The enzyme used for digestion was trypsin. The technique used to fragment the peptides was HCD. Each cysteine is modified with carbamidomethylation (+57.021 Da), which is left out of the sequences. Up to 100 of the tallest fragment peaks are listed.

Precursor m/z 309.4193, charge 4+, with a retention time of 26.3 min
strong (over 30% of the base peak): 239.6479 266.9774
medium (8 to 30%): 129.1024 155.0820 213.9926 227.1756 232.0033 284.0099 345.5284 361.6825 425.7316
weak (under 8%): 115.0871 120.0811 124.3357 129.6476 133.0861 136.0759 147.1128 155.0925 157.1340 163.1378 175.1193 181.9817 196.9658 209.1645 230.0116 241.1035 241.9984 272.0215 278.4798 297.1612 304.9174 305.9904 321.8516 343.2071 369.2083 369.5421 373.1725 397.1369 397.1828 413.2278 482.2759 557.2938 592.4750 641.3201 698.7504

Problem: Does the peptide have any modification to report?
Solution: The answer is no.

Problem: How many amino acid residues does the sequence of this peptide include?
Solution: It has 10 residues.

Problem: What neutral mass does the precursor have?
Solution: 1233.648 Da, where the mass equals 4 times (m/z − 1.00728).

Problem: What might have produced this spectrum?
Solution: EAALKEDFRR (0.99)

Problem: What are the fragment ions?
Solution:
* 175.1193 = y1
* 239.6479 = y3^2
* 297.1612 = y4^2
* 361.6825 = y5^2
* 425.7316 = y6^2
* 482.2759 = y7^2
* 321.8516 = y7^3
* 345.5284 = y8^3
* 369.2083 = y9^3
* 304.9174 = prec-H2O^4
* 373.1725 = internal KED
* 120.0811 = F immonium
* 369.5421 = y9^3 iso1

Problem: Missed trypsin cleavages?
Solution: 2; cleavage was missed after K5 and R9.

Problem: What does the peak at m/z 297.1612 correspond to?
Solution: At m/z 297.1612 the ion is y4^2, which denotes the last 4 residues (DFRR), charge 2+.

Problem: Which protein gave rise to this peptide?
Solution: SUN domain-containing protein 2 (SUN2, Q9UH99), residues 340 to 349.